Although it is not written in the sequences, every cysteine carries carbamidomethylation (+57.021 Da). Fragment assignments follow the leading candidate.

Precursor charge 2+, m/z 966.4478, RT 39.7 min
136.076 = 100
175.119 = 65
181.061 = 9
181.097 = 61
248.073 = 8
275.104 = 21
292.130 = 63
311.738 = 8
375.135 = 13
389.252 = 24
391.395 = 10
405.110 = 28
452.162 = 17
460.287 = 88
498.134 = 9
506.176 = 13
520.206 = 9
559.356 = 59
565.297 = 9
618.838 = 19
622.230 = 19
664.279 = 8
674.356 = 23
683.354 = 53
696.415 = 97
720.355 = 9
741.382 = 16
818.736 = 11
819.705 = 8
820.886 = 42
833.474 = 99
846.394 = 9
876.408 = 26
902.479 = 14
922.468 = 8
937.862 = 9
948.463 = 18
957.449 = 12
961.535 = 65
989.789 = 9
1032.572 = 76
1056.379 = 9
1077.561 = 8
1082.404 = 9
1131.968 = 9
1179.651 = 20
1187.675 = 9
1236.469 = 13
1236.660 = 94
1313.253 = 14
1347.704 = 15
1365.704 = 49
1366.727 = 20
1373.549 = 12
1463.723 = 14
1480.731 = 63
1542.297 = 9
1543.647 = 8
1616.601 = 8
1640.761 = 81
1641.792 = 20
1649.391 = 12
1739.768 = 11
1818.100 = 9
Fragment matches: {"136.076": "Y immonium", "175.119": "y1", "275.104": "b2-NH3", "292.130": "b2", "389.252": "y3", "405.110": "CN(deam)E internal", "452.162": "b3", "460.287": "y4", "559.356": "y5", "618.838": "y11++", "674.356": "y12-H2O++", "683.354": "y12++", "696.415": "y6", "820.886": "y14++", "833.474": "y7", "876.408": "y15-NH3++", "957.449": "p-H2O++", "961.535": "y8", "1032.572": "y9", "1082.404": "b9-NH3", "1179.651": "y10", "1236.469": "b10", "1236.660": "y11", "1347.704": "y12-H2O", "1365.704": "y12", "1373.549": "b11", "1463.723": "y13-NH3", "1480.731": "y13", "1543.647": "b13", "1640.761": "y14", "1739.768": "b15-H2O"}
Interpretation: YQCN(deam)EGFAQHHVATIR (secure, 99%)
Elemental formula: C83H122N26O26S
Calculated monoisotopic mass: 1930.8744 Da
Intensity explained: 77%
Protein match: Neurocan core protein (NCAN, O14594)
Species: Homo sapiens
Precursor neutral mass: 1930.881 Da

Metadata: Sample: Homo sapiens. Digested with trypsin. The fragmentation method was HCD.